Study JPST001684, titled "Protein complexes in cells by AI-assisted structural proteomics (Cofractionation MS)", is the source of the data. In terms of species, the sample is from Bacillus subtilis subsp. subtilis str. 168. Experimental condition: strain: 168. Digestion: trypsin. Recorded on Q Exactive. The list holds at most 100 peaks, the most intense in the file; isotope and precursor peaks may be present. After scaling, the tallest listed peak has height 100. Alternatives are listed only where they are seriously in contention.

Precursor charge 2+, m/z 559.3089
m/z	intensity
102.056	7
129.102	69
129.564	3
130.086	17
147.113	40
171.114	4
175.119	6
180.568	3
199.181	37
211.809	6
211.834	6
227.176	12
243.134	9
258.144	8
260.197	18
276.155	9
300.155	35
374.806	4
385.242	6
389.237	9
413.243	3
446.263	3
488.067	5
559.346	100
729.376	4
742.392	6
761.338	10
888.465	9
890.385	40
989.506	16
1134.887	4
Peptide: KTEQLELEK
Probability correct: 99%
Molecular formula: C48H84N12O18
Calculated monoisotopic mass: 1116.6027 Da
Cleavages seen: 5 of 8
Protein match: Putative ATP-binding protein YdiF (ydiF, O05519)
Residues: 533-541
Species: Bacillus subtilis
Residues whose order the peaks leave open: E3-E6
Fragment matches:
- 102.056: imm(E)
- 129.102: y1-H2O
- 130.086: y1-NH3
- 147.113: y1
- 258.144: y2-H2O
- 276.155: y2
- 389.237: y3
- 729.376: b6
- 742.392: y6-NH3
- 888.465: y7
- 989.506: y8